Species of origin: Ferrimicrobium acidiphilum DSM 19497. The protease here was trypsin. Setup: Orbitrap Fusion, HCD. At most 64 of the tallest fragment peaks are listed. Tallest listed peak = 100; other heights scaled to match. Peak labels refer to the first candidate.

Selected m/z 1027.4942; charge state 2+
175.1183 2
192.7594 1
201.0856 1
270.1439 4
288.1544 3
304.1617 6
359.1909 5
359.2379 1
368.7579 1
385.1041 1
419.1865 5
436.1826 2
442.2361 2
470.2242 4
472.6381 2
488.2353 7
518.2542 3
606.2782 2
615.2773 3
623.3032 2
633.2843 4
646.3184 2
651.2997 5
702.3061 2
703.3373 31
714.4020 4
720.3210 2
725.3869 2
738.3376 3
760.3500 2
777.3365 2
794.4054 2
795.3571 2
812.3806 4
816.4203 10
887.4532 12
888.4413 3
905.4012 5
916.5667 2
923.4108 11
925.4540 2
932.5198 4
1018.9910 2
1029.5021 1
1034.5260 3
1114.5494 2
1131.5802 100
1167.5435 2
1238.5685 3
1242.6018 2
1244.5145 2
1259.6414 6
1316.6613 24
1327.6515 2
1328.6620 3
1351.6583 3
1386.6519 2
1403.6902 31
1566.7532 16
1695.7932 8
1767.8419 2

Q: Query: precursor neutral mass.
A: The calculation (m/z − 1.00728) × 2 returns 2052.974 Da.

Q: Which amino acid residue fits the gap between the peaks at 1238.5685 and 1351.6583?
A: The residue mass of leucine or isoleucine (L/I) is 113.0841, which matches the gap of 113.0898.

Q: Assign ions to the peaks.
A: y10 1131.5802, y6 703.3373, y13 1403.6902, y12 1316.6613, y14 1566.7532, y8 887.4532, b9 923.4108, y7 816.4203, y15 1695.7932, b5 488.2353, y2 304.1617, y11 1259.6414, b4 359.1909, b9-H2O 905.4012, y3 419.1865, b6 651.2997, b3-H2O 270.1439, b6-H2O 633.2843, b5-H2O 470.2242, b13 1351.6583, b12 1238.5685, b3 288.1544, y4 518.2542, y9 1034.5260, b7 738.3376, y11-NH3 1242.6018, a6 623.3032, b7-H2O 720.3210, y10-NH3 1114.5494, b11 1167.5435, b8-H2O 777.3365, y1 175.1183, parent-NH3^2 1018.9910, y13-NH3 1386.6519, YSGQ internal 436.1826, b8 795.3571, y5 646.3184, AE internal 201.0856

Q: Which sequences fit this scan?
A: SSLAEYSGQPFAIGQVDER
Estimated confidence: firm
Competing matches: n/a

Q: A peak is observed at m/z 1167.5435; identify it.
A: m/z 1167.5435 corresponds to b11, i.e. the first 11 residues (SSLAEYSGQPF), charge 1+.

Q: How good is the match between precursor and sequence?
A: Expected m/z 1027.4949; deviation -0.7 ppm.

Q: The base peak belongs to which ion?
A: The peak at m/z 1131.5802 is assigned to y10, which represents the last 10 residues (PFAIGQVDER), charge 1+.